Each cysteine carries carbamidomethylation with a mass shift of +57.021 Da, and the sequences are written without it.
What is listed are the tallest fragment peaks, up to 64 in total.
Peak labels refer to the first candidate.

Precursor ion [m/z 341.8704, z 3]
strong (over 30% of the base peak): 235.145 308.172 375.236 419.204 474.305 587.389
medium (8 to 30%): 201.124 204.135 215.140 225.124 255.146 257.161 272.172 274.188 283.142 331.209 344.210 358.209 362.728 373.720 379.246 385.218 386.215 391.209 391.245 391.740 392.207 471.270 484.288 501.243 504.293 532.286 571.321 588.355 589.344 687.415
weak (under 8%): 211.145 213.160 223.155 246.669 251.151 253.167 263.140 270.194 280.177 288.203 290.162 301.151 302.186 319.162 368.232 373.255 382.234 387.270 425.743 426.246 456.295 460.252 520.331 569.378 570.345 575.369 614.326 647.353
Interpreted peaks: 201.124 VT internal; 213.160 LV internal; 215.140 a2; 223.155 HL-CO internal; 225.124 b2-H2O; 251.151 HL internal; 257.161 y2-NH3; 274.188 y2; 308.172 LGH internal; 358.209 y3-NH3; 362.728 y6^2+; 375.236 y3; 382.234 y7-H2O^2+; 419.204 b4-H2O; 456.295 y4-H2O; 474.305 y4; 532.286 b5-H2O; 569.378 y5-H2O; 587.389 y5
Matches:
1. ELGHLVTVR - firm
Mods: none | Calculated monoisotopic mass: 1022.5873 Da | Precursor mass error: +2.0 ppm | Matched intensity: 50% | Bonds covered: 5 of 8 | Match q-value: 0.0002 | Source protein: Transmembrane protease serine 9-like (LOC113512560, A0ABM3MXJ7) | Residues: 554-562 | Taxon: Galleria mellonella | Measured neutral mass: 1022.589 Da

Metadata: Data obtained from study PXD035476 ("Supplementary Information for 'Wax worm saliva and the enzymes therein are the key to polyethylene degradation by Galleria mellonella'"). Species sampled: Galleria mellonella. Saliva diluted in Tris-Cl/NaCl/DTT/glycerol buffer; tryptic peptides separated on Easy-nLC 1000 with PepMap C18 (15 cm), 60 min gradient; Q Exactive HF, data-dependent top-15 HCD, positive mode; Sequest/Proteome Discoverer search. Recorded for this sample: material: saliva; time: larva; medium: beeswax. Proteins were digested with trypsin. Recorded on Q Exactive HF.